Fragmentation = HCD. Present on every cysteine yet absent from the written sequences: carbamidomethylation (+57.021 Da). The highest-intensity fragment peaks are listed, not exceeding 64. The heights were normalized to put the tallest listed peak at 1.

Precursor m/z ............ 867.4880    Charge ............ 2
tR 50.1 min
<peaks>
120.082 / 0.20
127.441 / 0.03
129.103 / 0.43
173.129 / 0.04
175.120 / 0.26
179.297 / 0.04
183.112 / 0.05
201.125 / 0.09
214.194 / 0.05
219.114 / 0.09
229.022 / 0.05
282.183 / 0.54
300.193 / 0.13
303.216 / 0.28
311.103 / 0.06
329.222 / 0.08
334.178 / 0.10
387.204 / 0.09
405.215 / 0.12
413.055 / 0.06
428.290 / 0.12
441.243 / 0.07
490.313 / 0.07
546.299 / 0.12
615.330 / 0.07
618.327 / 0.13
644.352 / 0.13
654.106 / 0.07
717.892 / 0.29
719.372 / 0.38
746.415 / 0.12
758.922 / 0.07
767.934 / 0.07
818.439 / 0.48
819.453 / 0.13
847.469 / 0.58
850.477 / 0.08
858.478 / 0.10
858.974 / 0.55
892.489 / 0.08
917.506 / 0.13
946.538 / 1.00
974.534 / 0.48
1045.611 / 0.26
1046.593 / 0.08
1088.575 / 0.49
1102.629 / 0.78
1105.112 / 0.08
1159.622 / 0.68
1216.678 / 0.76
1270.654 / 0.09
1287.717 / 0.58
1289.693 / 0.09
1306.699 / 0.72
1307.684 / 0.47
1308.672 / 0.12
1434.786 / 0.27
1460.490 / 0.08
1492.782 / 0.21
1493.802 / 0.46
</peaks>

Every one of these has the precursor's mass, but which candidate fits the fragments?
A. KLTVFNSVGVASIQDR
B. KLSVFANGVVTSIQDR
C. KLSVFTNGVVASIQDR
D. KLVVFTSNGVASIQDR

KLSVFANGVVTSIQDR, option B. Matched b and y ions per candidate: 5 for A, 12 for B, 10 for C and 5 for D.

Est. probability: 0.99
Fragment assignments: 175.120 y1, 618.327 y5, 719.372 y6, 818.439 y7, 917.506 y8, 974.534 y9, 1088.575 y10, 1159.622 y11, 1306.699 y12, 1492.782 y14, 329.222 b3, 428.290 b4, 214.194 a2, 858.478 parent-H2O++, 858.974 parent-NH3++, 282.183 int. LSV-H2O, 300.193 int. LSV, 334.178 int. SVF, 405.215 int. SVFA, 120.082 immonium F